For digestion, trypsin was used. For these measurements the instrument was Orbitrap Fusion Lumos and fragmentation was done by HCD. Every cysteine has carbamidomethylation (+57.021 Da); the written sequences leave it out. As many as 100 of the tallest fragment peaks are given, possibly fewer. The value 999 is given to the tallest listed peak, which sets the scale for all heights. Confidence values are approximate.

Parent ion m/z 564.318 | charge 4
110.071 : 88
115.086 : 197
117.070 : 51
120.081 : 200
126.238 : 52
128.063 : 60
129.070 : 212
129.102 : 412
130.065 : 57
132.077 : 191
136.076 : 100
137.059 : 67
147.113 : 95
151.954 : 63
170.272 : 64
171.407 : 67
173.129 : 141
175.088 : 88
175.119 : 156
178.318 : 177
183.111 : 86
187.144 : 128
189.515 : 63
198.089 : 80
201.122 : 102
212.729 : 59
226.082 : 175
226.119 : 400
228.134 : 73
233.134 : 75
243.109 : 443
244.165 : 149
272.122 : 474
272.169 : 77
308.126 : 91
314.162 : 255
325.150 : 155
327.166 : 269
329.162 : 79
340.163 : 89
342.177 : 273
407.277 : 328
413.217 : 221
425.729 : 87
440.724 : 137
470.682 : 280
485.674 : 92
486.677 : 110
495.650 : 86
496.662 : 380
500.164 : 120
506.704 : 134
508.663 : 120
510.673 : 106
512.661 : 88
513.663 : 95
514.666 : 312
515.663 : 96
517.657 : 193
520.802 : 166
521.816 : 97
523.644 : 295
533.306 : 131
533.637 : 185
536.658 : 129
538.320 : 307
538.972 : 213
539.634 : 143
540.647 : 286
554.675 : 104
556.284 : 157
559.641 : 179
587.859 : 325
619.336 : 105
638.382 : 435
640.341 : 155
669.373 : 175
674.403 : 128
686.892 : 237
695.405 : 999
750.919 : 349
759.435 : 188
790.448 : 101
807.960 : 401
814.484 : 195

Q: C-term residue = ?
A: Arginine, written R.

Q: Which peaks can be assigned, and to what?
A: 120.081 = imm(F); 175.119 = y1; 226.082 = b2-NH3; 243.109 = b2; 325.150 = b3-NH3; 340.163 = NPQ internal; 342.177 = b3; 407.277 = y7(2+); 413.217 = b4; 538.320 = y9(2+); 538.972 = y14(3+); 587.859 = y10(2+); 638.382 = y11(2+); 640.341 = b6; 686.892 = y12-NH3(2+); 695.405 = y12(2+); 750.919 = y13-NH3(2+); 759.435 = y13(2+); 807.960 = y14(2+)

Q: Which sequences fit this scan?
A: NQVALNPQNTVFDAKRLIGR
P(correct): 0.99

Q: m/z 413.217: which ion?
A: The ion b4 accounts for m/z 413.217: the first 4 residues (NQVA), charge 1+.

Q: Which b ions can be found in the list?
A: b2, b3, b4 and b6.

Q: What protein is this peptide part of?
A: Heat shock 70 kDa protein 1A (HSPA1A, P0DMV8), residues 57 to 76.

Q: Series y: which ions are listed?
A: y1, y7, y9, y10, y11, y12, y13 and y14.